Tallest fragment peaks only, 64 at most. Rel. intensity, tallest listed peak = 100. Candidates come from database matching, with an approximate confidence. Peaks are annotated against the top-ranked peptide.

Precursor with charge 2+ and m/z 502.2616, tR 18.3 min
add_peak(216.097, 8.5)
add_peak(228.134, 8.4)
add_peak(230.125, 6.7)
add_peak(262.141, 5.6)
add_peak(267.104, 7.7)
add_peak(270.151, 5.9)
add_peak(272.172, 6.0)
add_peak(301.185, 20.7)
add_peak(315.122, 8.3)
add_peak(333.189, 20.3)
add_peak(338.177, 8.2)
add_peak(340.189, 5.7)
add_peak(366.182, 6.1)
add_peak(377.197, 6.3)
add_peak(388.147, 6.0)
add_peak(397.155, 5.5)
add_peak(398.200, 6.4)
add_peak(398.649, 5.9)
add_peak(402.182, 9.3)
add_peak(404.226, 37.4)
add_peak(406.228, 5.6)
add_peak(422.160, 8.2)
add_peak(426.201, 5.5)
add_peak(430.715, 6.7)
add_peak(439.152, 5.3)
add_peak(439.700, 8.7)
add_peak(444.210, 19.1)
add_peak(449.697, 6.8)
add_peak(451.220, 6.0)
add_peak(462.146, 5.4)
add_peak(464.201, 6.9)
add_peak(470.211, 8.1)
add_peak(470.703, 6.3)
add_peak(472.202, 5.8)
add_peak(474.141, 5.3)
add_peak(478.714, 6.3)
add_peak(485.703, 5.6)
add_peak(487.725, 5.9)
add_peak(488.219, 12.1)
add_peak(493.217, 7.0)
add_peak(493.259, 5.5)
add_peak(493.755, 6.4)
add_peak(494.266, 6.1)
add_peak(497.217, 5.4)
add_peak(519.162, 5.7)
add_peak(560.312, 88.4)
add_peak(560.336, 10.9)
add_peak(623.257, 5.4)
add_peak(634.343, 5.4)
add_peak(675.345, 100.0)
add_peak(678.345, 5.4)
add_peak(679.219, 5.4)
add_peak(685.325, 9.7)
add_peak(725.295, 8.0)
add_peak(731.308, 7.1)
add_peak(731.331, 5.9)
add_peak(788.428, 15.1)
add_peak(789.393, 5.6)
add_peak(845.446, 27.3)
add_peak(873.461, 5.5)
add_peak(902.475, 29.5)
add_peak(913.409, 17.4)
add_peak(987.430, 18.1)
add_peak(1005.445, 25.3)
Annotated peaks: 333.189 y3 +GTR, 404.226 y4 +A, 560.312 y6 +GV, 675.345 y7 +D, 338.177 y7²⁺, 788.428 y8 +L, 845.446 y9 +G, 902.475 y10 +G, 216.097 b3 +TGG, 444.210 b5 +LD, 426.201 b5-H2O, 493.259 parent-H2O²⁺, 493.755 parent-NH3²⁺, 228.134 GGL internal
Sequence: TGGLDGVAGTR (confidence 0.99)
Chemical formula: C40H70N14O16
Monoisotopic mass: 1002.5094 Da
From protein: MarR-family transcriptional regulator (CCNA_03025, A0A0H3CC21)

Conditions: Origin (species): Caulobacter vibrioides NA1000. Experimental condition: strain: NA1000; medium: PYE. The digest was prepared with trypsin. Which instrument? timsTOF Pro.